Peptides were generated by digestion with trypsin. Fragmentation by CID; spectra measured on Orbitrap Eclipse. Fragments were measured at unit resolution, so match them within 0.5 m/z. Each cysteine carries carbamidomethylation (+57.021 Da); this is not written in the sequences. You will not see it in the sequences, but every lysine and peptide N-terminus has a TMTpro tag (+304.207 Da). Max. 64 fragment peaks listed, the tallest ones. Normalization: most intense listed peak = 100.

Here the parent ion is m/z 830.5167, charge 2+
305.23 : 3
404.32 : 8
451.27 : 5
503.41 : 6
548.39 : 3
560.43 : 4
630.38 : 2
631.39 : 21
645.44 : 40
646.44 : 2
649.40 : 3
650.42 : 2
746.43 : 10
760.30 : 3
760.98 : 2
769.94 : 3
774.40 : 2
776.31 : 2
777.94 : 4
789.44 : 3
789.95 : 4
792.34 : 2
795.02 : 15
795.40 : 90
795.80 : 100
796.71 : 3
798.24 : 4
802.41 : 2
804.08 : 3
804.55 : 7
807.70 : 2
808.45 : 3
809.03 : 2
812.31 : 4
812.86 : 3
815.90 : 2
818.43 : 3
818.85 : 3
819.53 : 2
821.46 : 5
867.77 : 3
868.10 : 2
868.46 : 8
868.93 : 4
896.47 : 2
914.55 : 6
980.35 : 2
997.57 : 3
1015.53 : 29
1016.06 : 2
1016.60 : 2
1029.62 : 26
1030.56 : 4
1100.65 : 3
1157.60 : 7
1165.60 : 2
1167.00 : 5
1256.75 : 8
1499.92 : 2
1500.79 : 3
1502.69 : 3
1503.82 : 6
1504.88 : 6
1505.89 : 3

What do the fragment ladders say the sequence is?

The 2+ precursor ion, m/z 830.5167, has neutral mass 1659.019 Da.

The y ions, taken from the C-terminus, build up from water plus a proton (19.018):
y1 451.27: +432.25 = K(+304.21)
y2 548.39: +97.12 = P
y3 645.44: +97.05 = P
y4 746.43: +100.99 = T
y 1029.62: +283.19 = a gap consistent with P + W
y 1100.65: +71.03 = A
y 1157.60: +56.95 = G
y 1256.75: +99.15 = V
Mass difference, last y ion to MH+: 403.28 = V with the terminal +304.21

From a start of one proton (1.007), the b ions read from the N-terminal end:
b1 404.32: +403.31 = V with the terminal +304.21
b2 503.41: +99.09 = V
b3 560.43: +57.02 = G
b4 631.39: +70.96 = A
b 1015.53: +384.14 = an unread stretch
From the end of the b ladder to the whole peptide (MH+, less water): 626.49 = an unread stretch

Sequence with mass gaps: VVGA<gap 283.19>TPPK.

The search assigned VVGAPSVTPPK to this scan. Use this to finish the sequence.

283.19 Da is PSV, whose residues add up to 283.153.
The whole peptide comes to 1659.022 Da, against 1659.019 measured.

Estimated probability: 0.99
Peak labels: 645.44 [y3], 1015.53 [b8], 1029.62 [y7], 631.39 [b4], 746.43 [y4], 404.32 [b1], 1256.75 [y10], 1157.60 [y9], 503.41 [b2], 451.27 [y1], 821.46 [precursor-H2O(2+)], 560.43 [b3], 1030.56 [y7+i], 548.39 [y2], 997.57 [b8-H2O], 1100.65 [y8], 896.47 [b7-H2O], 646.44 [y3+i]